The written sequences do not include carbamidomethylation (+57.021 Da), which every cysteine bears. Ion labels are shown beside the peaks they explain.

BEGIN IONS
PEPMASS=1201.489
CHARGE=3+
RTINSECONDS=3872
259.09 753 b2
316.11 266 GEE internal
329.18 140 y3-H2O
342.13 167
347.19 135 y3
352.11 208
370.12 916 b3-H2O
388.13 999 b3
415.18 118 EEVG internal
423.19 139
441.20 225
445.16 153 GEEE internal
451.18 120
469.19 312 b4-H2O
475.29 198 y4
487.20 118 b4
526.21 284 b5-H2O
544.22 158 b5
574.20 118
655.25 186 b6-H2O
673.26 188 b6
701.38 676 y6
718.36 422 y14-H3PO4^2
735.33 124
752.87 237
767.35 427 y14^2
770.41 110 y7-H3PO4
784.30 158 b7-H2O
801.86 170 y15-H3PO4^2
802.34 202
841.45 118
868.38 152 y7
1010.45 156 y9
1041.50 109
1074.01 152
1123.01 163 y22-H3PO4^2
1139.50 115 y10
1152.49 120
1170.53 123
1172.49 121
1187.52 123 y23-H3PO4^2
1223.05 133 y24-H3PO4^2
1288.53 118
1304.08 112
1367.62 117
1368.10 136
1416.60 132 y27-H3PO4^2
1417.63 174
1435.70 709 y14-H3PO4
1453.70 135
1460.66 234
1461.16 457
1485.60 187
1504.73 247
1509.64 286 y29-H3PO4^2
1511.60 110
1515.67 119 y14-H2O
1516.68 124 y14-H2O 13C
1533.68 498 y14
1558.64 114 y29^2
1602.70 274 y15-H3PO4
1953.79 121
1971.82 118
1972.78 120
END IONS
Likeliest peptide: EEEVGEEEEAEGGEEAAKS(ph)PPAEEAAS(ph)PEKEAK, very high
Mods: phosphorylation on S19 and phosphorylation on S27
Chemical formula: C141H222N36O70P2
Explained intensity: 68%
Backbone bonds with an ion: 12 of 32
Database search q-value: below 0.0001
Organism: Macaca mulatta

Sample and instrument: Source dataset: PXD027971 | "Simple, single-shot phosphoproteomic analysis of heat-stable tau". Species in the dataset: Macaca mulatta and Rattus norvegicus. Recorded for this sample: material: dorsolateral prefrontal cortex; time: 28.6 years of age; age group: aged; extract: heat-stable fraction, TiO2 phosphopeptide enrichment. Protein digestion was performed with trypsin. Data were collected on Q Exactive.